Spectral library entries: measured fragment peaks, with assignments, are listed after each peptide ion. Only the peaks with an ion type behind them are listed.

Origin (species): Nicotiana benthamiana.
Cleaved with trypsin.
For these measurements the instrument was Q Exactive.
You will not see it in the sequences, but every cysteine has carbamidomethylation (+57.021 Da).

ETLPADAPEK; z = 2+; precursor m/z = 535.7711
m=840.45 i=9 "y8"
m=727.36 i=100 "y7"
m=630.31 i=23 "y6"
m=581.26 i=5 "int(PADAPE)"
m=559.27 i=18 "y5"
m=444.25 i=29 "y4"
m=373.21 i=60 "y3"
m=364.18 i=78 "y7++"
m=355.16 i=15 "int(PADA)"
m=326.17 i=12 "b3-H2O"
m=284.12 i=23 "int(PAD)"
m=276.15 i=5 "y2"
m=258.14 i=6 "y2-H2O"
m=231.10 i=19 "b2"
m=227.10 i=11 "int(PE)"
m=213.09 i=60 "b2-H2O"
m=203.10 i=15 "a2"
m=187.07 i=10 "int(AD)"
m=169.10 i=13 "int(PA)"
m=159.08 i=6 "int(AD-CO)"
m=147.11 i=32 "y1"
m=141.10 i=12 "int(PA-CO)"
m=130.09 i=19 "y1-NH3"
m=129.10 i=76 "y1-H2O"
m=102.06 i=26 "a1"
Match confidence: 99%

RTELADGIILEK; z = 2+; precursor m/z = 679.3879
m=1211.66 i=21 "b11"
m=1082.62 i=23 "b10"
m=1054.63 i=18 "a10"
m=969.54 i=56 "b9"
m=941.54 i=29 "a9"
m=856.45 i=72 "b8"
m=743.37 i=37 "b7"
m=686.34 i=31 "b6"
m=670.87 i=11 "precursor-NH3++"
m=389.24 i=31 "y3"
m=300.16 i=12 "int(LAD)"
m=276.15 i=28 "y2"
m=258.14 i=35 "y2-H2O"
m=147.11 i=69 "y1"
m=130.09 i=38 "y1-NH3"
m=129.10 i=100 "y1-H2O"
m=102.06 i=16 "imm E"
Match confidence: 99%